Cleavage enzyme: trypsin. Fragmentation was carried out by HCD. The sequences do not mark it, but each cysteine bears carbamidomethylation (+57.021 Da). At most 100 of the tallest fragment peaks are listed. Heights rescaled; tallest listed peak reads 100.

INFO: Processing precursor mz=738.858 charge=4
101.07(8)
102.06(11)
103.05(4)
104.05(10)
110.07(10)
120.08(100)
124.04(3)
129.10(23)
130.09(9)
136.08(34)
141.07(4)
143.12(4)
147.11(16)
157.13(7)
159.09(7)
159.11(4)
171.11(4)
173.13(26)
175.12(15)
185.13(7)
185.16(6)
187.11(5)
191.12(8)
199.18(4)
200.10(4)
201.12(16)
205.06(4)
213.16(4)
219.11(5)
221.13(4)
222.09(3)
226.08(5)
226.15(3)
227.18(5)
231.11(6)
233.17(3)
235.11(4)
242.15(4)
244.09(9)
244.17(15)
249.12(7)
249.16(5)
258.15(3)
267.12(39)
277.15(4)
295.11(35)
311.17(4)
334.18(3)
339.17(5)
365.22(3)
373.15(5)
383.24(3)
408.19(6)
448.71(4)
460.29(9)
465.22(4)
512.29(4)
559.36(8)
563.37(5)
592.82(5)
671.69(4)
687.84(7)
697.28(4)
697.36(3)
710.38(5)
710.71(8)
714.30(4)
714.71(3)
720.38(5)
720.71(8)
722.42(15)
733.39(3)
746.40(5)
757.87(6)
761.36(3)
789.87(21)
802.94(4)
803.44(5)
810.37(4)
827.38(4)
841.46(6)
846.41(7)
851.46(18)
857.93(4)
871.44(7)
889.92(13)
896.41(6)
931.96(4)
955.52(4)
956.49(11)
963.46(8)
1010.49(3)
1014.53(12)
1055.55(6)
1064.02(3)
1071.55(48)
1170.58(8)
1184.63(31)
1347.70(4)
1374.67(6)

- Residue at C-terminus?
  Arginine (R).

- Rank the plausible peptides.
  ENIQDNISLFSLGM[+15.9949]GFDVDYDFLKR
Chance of being right: 99%
Next best: nothing close

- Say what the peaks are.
  101.07: Q immonium, 102.06: a1, 104.05: M immonium, 120.08: F immonium, 136.08: Y immonium, 175.12: y1, 226.08: b2-H2O, 244.09: b2, 258.15: int SLG, 339.17: b3-H2O, 563.37: y4, 687.84: y11++, 697.28: b6-NH3, 714.30: b6, 757.87: y13-CH4SO++, 761.36: y12++, 789.87: y13++, 810.37: b7-NH3, 827.38: b7, 841.46: y6, 846.41: y14++, 857.93: y15-CH4SO++, 889.92: y15++, 896.41: b8-H2O, 956.49: y7, 963.46: y16++, 1055.55: y8, 1170.58: y9

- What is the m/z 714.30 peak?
  The peak at m/z 714.30 is assigned to b6, which represents the first 6 residues (ENIQDN), charge 1+.

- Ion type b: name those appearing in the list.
  b2, b6 and b7.